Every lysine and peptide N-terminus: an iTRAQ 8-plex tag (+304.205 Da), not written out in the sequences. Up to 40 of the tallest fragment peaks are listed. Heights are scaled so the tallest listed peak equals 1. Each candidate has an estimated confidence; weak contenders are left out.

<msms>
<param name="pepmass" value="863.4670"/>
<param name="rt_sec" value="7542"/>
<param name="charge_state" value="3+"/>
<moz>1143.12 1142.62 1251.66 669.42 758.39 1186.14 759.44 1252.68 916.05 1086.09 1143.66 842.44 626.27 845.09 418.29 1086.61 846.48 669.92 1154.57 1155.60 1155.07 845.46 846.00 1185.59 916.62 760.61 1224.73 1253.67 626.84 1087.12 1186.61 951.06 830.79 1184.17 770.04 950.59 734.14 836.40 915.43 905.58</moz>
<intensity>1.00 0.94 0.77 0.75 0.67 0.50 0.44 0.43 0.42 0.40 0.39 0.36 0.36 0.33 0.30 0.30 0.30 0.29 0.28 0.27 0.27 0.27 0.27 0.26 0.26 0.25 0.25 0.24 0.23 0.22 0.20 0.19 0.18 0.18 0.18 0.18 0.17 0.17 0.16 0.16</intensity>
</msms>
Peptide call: LASLSEKPPAIDWAYYR, high
Modified residues: only the fixed ones
Monoisotopic mass: 2587.4260 Da
Mass error: -18.1 ppm
Cleavages seen: 6 of 16
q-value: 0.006
Neutral mass: 2587.379 Da
Order taken from the database: A2-L4, S5-E6, P9-D12, W13-R17
Fragment annotation: {"758.39": "y5", "1154.57": "y9", "1251.66": "y10", "626.27": "y10++", "842.44": "y11++", "950.59": "y13++", "1086.09": "y16++", "418.29": "b1", "905.58": "b6", "669.42": "b7++", "916.05": "b12++", "1252.68": "y10 13C"}

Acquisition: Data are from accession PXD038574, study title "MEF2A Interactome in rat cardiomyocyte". The sample analysed here came from Rattus norvegicus. Sample conditions: strain: Sprague Dawley; material: primary neonatal cardiomyocytes; treatment: anti-Flag immunoprecipitation; medium: DMEM/F12 with 10% fetal bovine serum; mixed conditions: 3 Flag-MEF2A transfected and 3 non-transfected control IPs. Proteins were digested with trypsin. Fragment spectra were generated by CID and measured on Orbitrap Fusion. Fragment m/z values are accurate only to about 0.5.